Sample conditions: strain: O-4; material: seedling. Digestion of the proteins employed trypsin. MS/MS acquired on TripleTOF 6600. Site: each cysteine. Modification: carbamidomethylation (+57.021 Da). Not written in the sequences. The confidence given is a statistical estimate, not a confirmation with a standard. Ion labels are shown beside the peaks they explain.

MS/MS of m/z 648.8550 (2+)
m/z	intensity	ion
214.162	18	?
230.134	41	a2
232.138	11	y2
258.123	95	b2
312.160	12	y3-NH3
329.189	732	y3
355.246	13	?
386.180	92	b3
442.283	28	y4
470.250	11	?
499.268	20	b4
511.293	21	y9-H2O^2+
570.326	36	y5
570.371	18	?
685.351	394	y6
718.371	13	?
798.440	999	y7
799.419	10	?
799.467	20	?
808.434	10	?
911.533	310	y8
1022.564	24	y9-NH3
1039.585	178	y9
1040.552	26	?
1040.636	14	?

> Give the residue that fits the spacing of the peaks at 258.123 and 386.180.
The gap is 128.057, which matches glutamine (Q), residue mass 128.059.

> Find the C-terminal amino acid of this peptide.
R = arginine.

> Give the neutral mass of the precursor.
1295.695 Da, from (m/z − 1.00728) × 2.

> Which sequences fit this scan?
AWQILDQIPGR
Probability correct: 0.99